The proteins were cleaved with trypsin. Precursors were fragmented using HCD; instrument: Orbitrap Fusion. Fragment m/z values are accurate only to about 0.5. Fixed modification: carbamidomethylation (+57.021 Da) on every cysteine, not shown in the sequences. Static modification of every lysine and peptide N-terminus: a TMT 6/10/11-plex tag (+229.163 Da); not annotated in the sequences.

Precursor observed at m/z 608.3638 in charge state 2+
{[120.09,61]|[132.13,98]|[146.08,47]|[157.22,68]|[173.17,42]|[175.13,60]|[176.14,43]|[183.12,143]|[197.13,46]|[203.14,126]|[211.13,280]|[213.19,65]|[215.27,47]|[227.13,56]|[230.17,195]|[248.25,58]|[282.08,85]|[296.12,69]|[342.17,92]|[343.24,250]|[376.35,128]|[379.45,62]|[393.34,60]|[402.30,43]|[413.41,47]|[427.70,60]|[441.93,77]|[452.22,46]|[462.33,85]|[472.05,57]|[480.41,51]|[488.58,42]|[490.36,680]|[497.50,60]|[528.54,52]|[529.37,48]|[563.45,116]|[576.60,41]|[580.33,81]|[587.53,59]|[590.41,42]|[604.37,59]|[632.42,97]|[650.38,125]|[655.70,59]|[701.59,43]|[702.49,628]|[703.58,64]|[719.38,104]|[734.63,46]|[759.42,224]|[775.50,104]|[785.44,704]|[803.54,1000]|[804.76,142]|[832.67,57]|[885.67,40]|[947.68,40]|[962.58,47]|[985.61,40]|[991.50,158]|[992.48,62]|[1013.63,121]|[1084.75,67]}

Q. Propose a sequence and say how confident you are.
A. LFPDTPLAL, high

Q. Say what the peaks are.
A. imm(F) 120.09 | y1 132.13 | y2 203.14 | b1 343.24 | y4 413.41 | a2 462.33 | b2 490.36 | b3 587.53 | b4 702.49 | b4 iso1 703.58 | a5 775.50 | b5-H2O 785.44 | b5 803.54 | a7 985.61 | b7 1013.63 | b8 1084.75

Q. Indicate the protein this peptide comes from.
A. Interleukin enhancer-binding factor 3 (ILF3, Q12906), residues 588 to 596.

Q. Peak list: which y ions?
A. y1, y2 and y4.

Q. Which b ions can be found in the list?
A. b1, b2, b3, b4, b5, b7 and b8.

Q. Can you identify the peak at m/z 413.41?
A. m/z 413.41 is due to y4, that is, the last 4 residues (PLAL), charge 1+.